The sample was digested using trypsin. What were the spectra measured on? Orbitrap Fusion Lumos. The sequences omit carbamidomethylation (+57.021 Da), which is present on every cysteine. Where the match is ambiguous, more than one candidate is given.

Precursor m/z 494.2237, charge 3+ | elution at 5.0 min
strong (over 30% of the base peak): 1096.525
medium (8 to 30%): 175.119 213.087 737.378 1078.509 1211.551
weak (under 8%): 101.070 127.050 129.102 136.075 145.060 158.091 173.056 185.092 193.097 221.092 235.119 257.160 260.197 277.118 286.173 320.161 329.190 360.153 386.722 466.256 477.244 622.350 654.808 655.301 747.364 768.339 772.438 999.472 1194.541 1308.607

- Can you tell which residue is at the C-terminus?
  Arginine [R].

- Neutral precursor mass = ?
  Using (m/z − 1.00728) × 3, the mass is 1479.649 Da.

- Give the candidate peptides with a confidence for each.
  GDPDPFDDRHPGR
Probability correct: 99%
Close rivals: none

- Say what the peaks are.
  a2 145.060
y1-NH3 158.091
b2 173.056
y1 175.119
int(DP-CO) 185.092
int(DP) 213.087
int(HP) 235.119
y3 329.190
int(DPF) 360.153
y4 466.256
y5 622.350
y11^2 654.808
y6 737.378
int(PFDDRH) 768.339
y8 999.472
y9-H2O 1078.509
y9 1096.525
y10-NH3 1194.541
y10 1211.551
y11 1308.607

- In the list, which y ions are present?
  y1, y3, y4, y5, y6, y8, y9, y10 and y11.